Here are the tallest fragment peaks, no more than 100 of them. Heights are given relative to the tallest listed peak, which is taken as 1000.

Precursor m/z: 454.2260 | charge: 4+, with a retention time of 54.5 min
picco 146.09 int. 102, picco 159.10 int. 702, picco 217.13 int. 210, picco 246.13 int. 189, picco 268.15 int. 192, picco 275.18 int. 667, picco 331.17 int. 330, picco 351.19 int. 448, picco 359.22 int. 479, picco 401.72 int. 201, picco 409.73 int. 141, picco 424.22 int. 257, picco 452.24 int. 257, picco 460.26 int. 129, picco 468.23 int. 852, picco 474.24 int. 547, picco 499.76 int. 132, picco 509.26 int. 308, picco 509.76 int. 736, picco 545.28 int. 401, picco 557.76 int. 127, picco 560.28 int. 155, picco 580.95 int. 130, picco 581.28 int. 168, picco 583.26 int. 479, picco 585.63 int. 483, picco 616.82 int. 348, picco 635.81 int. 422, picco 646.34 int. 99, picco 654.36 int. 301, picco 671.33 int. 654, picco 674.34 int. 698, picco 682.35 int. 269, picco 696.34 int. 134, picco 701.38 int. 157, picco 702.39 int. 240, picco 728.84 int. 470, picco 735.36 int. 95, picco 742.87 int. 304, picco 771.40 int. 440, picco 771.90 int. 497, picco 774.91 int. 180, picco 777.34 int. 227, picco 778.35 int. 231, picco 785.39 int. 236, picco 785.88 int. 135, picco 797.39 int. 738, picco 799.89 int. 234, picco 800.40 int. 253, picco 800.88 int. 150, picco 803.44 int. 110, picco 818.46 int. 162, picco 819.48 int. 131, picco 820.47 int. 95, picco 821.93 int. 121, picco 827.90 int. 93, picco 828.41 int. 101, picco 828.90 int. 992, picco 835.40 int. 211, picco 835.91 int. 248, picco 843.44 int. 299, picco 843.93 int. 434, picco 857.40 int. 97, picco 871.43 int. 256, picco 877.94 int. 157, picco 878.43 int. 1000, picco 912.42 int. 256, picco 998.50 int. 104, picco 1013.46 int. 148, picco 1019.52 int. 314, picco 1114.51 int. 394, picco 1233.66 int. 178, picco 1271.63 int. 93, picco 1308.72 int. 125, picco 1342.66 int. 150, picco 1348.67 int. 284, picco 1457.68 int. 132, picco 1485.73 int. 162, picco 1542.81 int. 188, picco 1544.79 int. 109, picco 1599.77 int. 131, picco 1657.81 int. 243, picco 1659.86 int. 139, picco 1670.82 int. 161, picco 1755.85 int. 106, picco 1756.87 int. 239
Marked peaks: 1756.87 -> y16, 159.10 -> z1, 246.13 -> z2, 359.22 -> z3, 474.24 -> z4, 545.28 -> z5, 701.38 -> z6, 351.19 -> z6^2+, 401.72 -> z7^2+, 452.24 -> z8^2+, 509.76 -> z9^2+, 560.28 -> z10^2+, 616.82 -> z11^2+, 674.34 -> z12^2+, 742.87 -> z13^2+, 799.89 -> z14^2+, 835.40 -> z15^2+, 580.95 -> z16^3+, 146.09 -> c2, 217.13 -> c3, 331.17 -> c4, 468.23 -> c5, 583.26 -> c6, 696.34 -> c7, 797.39 -> c8, 912.42 -> c9, 1013.46 -> c10, 1114.51 -> c11, 557.76 -> c11^2+, 635.81 -> c12^2+, 671.33 -> c13^2+, 728.84 -> c14^2+, 785.39 -> c15^2+, 828.90 -> c16^2+, 702.39 -> z6+H, 803.44 -> z7+H, 1019.52 -> z9+H, 1348.67 -> z12+H, 1485.73 -> z13+H, 1599.77 -> z14+H, 1670.82 -> z15+H, 581.28 -> z16^3+ M+1, 800.40 -> z14^2+ M+1, 835.91 -> z15^2+ M+1
Proposed sequence: GAANHDLTDTTRADLSR
Match confidence: almost certain, 99%
PTMs: none
Chemical formula: C72H120N26O29
Calculated mass: 1812.8715 Da
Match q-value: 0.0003
Residues whose order the peaks leave open: none

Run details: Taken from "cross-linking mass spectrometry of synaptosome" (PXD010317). Organism(s): Mus musculus. Recorded for this sample: run type: fraction series; strain: C57BL/6; material: cerebellum; extract: synaptosome fraction; treatment: DSSO cross-linking; fraction: SCX fraction 18. The proteins underwent trypsin digestion. Mass spectrometer: LTQ Orbitrap Elite. Fragmentation method: ETD.